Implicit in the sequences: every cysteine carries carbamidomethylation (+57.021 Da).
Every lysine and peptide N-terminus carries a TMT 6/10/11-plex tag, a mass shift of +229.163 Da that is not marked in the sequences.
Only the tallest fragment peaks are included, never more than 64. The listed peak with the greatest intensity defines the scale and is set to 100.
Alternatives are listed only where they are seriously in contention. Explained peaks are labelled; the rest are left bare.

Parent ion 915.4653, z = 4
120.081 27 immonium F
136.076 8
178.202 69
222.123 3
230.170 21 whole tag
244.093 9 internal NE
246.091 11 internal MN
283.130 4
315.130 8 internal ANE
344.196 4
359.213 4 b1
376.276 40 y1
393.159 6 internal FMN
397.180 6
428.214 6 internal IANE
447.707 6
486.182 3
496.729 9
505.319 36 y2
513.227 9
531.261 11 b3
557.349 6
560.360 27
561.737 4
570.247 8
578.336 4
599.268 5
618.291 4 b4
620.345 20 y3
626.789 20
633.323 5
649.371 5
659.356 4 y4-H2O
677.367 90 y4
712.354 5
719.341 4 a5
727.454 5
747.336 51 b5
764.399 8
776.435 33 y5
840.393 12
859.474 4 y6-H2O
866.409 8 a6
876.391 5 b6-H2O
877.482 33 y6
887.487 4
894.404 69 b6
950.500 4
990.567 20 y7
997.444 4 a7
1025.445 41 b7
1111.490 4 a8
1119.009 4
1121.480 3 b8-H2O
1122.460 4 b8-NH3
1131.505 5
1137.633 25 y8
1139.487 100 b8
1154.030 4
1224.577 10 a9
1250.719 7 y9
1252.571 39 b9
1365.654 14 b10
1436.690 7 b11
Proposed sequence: EGDSEFMNIIANEIGSEETLLFLTVGDEK (prob. 0.99)
Modifications: only the fixed ones; Molecular formula: C155[13C]8H258N34[15N]2O56S; Precursor mass error: -1.5 ppm; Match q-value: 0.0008; Precursor neutral mass: 3657.832 Da

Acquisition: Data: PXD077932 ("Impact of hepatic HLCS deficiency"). Sample origin: Mus musculus. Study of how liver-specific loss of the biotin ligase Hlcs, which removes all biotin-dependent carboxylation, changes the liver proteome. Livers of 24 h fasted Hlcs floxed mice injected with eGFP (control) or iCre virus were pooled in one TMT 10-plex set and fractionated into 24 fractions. Sample details: run type: fraction series; material: liver; genotype: Hlcs floxed; time: 24 h fasted; tmt mix: eGFP-injected control and iCre-injected Hlcs liver knockout; fraction: 1. Proteolytic enzyme: trypsin. Instrument: Orbitrap Fusion Lumos, HCD.